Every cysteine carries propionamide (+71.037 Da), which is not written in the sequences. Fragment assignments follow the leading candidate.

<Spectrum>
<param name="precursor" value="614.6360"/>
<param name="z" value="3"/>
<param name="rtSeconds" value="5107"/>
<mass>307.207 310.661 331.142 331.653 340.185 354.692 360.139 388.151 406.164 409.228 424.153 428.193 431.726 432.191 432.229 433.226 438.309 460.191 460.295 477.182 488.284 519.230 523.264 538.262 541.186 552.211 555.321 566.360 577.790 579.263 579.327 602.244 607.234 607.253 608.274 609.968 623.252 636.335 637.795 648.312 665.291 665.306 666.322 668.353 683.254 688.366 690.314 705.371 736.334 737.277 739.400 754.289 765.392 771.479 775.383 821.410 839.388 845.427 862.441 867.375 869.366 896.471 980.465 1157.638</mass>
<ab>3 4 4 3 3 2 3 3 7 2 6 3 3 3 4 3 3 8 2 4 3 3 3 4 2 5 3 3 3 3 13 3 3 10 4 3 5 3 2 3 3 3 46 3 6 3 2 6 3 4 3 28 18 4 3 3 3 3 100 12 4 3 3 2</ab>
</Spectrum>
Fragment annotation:
- b(3), 331.142
- EFM[+15.9949] internal, 424.153
- y(8)(2+), 431.726
- a(4), 432.191
- b(4), 460.191
- y(4), 538.262
- QEFM[+15.9949] internal, 552.211
- a(5), 579.263
- b(5), 607.253
- y(6)-H2O, 648.312
- y(6), 666.322
- b(6), 754.289
- y(7), 765.392
- y(8)-NH3, 845.427
- y(8), 862.441
- b(7), 867.375
- b(8), 980.465
Rank 1: AMQEFM[+15.9949]ILPVGAESFR (confident)
Modifications: oxidation on M6
Elemental formula: C82H128N20O24S2
Calculated monoisotopic mass: 1840.8852 Da
Mass error: +0.5 ppm
Intensity explained: 62%
Bond coverage: 9 of 15
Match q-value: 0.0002
Organism: Homo sapiens

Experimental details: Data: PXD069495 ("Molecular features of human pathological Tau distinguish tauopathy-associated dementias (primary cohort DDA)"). Material from Homo sapiens was analysed. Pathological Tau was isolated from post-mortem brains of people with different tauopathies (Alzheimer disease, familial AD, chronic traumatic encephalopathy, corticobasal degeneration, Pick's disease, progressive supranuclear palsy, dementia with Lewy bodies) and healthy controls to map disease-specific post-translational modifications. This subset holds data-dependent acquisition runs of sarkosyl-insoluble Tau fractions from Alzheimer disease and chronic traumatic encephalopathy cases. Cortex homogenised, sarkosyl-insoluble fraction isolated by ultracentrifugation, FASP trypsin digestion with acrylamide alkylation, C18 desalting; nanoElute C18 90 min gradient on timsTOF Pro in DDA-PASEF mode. Conditions of this sample: material: cerebral cortex; clinical group: Alzheimer disease; extract: sarkosyl-insoluble fraction. The digest was prepared with trypsin. These spectra were measured on timsTOF Pro.